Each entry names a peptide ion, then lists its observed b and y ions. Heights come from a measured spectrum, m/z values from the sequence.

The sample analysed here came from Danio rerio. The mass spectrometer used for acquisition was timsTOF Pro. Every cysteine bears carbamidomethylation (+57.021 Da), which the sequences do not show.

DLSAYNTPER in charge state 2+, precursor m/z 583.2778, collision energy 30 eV
229.12 ... 33 b2;
304.16 ... 25 y2;
316.15 ... 44 b3;
387.19 ... 41 b4;
401.21 ... 68 y3;
502.26 ... 45 y4;
550.25 ... 13 b5;
616.30 ... 64 y5;
765.34 ... 9 b7;
779.37 ... 100 y6;
850.41 ... 46 y7;
862.39 ... 6 b8;
937.44 ... 42 y8

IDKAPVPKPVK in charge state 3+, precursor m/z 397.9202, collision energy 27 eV
229.12 ... 27 b2;
246.18 ... 25 y2;
263.16 ... 13 b5(2+);
284.69 ... 32 y5(2+);
343.23 ... 98 y3;
357.21 ... 23 b3;
382.76 ... 43 y7(2+);
418.27 ... 12 y8(2+);
425.26 ... 33 b8(2+);
428.25 ... 81 b4;
471.33 ... 43 y4;
482.32 ... 30 y9(2+);
525.30 ... 25 b5;
539.83 ... 33 y10(2+);
568.38 ... 100 y5;
624.37 ... 6 b6;
667.45 ... 25 y6;
764.50 ... 57 y7;
835.54 ... 14 y8

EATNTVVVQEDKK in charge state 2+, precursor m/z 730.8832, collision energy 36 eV
201.09 ... 37 b2;
275.21 ... 52 y2;
302.13 ... 33 b3;
390.23 ... 28 y3;
416.18 ... 40 b4;
517.23 ... 51 b5;
519.28 ... 14 y4;
616.29 ... 23 b6;
647.34 ... 83 y5;
715.36 ... 33 b7;
746.40 ... 100 y6;
814.43 ... 19 b8;
845.47 ... 64 y7;
944.54 ... 24 y8;
1045.59 ... 17 y9;
1159.63 ... 25 y10;
1260.68 ... 14 y11

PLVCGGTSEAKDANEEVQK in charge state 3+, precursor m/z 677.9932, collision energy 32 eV
211.14 ... 67 b2;
275.17 ... 26 y2;
310.21 ... 53 b3;
374.24 ... 58 y3;
470.24 ... 23 b4;
503.28 ... 16 y4;
527.26 ... 32 b5;
530.77 ... 37 y9(2+);
550.77 ... 38 b11(2+);
566.29 ... 48 y10(2+);
584.29 ... 29 b6;
608.29 ... 28 b12(2+);
630.81 ... 13 y11(2+);
632.33 ... 7 y5;
643.81 ... 24 b13(2+);
674.32 ... 29 y12(2+);
685.33 ... 24 b7;
746.37 ... 21 y6;
753.36 ... 47 y14(2+);
765.35 ... 26 b15(2+);
772.37 ... 45 b8;
781.87 ... 16 y15(2+);
817.41 ... 18 y7;
829.87 ... 27 b16(2+);
861.88 ... 80 y16(2+);
879.40 ... 27 b17(2+);
901.41 ... 22 b9;
911.42 ... 100 y17(2+);
932.43 ... 50 y8;
943.43 ... 7 b18(2+);
967.96 ... 32 y18(2+);
972.45 ... 7 b10;
1060.53 ... 21 y9;
1131.56 ... 42 y10;
1260.61 ... 7 y11

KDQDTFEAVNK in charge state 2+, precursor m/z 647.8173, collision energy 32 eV
261.16 ... 72 y2;
360.22 ... 83 y3;
431.26 ... 100 y4;
487.21 ... 70 b4;
560.30 ... 50 y5;
707.37 ... 100 y6;
735.33 ... 24 b6;
808.42 ... 20 y7;
864.37 ... 85 b7;
923.45 ... 20 y8;
935.41 ... 65 b8;
1034.48 ... 24 b9;
1051.51 ... 78 y9;
1166.53 ... 22 y10

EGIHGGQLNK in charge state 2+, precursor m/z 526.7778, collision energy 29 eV
261.16 ... 55 y2;
374.24 ... 64 y3;
437.21 ... 72 b4;
494.24 ... 42 b5;
551.26 ... 42 b6;
559.32 ... 72 y5;
616.34 ... 100 y6;
679.32 ... 14 b7;
753.40 ... 31 y7;
792.40 ... 91 b8;
866.48 ... 35 y8;
906.44 ... 11 b9

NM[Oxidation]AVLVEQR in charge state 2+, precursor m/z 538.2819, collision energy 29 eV
262.09 ... 71 b2;
303.18 ... 36 y2;
333.12 ... 80 b3;
432.19 ... 40 b4;
432.22 ... 30 y3;
531.29 ... 75 y4;
545.28 ... 7 b5;
644.34 ... 43 b6;
644.37 ... 94 y5;
743.44 ... 100 y6;
814.48 ... 86 y7;
901.44 ... 16 b8